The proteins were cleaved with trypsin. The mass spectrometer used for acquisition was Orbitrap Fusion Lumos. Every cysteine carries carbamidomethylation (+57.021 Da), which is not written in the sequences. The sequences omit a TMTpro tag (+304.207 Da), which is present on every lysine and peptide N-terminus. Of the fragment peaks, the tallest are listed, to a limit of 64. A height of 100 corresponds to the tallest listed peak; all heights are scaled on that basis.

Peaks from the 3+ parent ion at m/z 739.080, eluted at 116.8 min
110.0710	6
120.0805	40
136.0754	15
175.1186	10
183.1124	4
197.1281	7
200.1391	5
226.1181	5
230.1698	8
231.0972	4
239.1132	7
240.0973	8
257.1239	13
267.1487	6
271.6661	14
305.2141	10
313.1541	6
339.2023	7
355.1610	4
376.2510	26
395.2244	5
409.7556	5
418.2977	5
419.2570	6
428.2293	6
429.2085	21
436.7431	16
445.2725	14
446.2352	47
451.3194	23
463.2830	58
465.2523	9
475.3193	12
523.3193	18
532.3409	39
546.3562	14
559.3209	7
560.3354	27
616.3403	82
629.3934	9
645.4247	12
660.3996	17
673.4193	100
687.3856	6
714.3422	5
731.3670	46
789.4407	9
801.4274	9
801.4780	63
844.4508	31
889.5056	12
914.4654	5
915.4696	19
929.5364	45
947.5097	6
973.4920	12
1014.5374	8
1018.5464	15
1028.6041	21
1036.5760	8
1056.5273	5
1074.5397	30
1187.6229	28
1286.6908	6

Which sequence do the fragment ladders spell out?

Precursor at m/z 739.080 and 3+, hence neutral mass 2214.218 Da.

Start at 19.018 (water plus a proton) and follow the y series from the C-terminus:
y1 175.1186: +156.1008 = R
y ion 446.2352: +271.1166 = possibly D + R
y ion 559.3209: +113.0857 = L/I
y ion 616.3403: +57.0194 = G
y ion 731.3670: +115.0267 = a gap consistent with D
y ion 844.4508: +113.0838 = L/I
y ion 973.4920: +129.0412 = E
y ion 1074.5397: +101.0477 = T
y ion 1187.6229: +113.0832 = L/I
y ion 1286.6908: +99.0679 = V
Subtract the last y ion from the whole peptide (MH+): 928.53 = a stretch of undetermined residues

In the b series, reading runs from the N-terminus and begins at a proton (1.007):
b1 376.2510: +375.2437 = A with the terminal +304.21
b2 463.2830: +87.0320 = S
b3 560.3354: +97.0524 = P
b4 673.4193: +113.0839 = L/I
b5 801.4780: +128.0587 = Q
b6 929.5364: +128.0584 = Q
b7 1028.6041: +99.0677 = V

That gives ASPLQQVLTEL(115.0267 Da)GL(271.1166 Da)R; these steps do not settle the rest. I and L are not distinguished.

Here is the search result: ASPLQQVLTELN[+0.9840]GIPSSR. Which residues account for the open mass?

The gap of 115.0267 is N[+0.9840], calculated 115.027.
The gap of 271.1166 is PSS, calculated 271.117.
Its calculated mass is 2214.218 Da, and the precursor gives 2214.218.

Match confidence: 99%
Peak annotations: {"673.42": "b4", "616.34": "y6", "801.48": "b5", "463.28": "b2", "446.24": "y4", "731.37": "y7", "929.54": "b6", "532.34": "a3", "844.45": "y8", "1074.54": "y10", "1187.62": "y11", "560.34": "b3", "376.25": "b1", "1028.60": "b7", "429.21": "y4-NH3", "445.27": "b2-H2O", "257.12": "int(QQ)", "645.42": "a4", "973.49": "y9", "305.21": "tag ion", "175.12": "y1", "559.32": "y5", "339.20": "int(PLQ)", "428.23": "y4-H2O", "1286.69": "y12", "714.34": "y7-NH3", "1056.53": "y10-H2O", "231.10": "int(TE)"}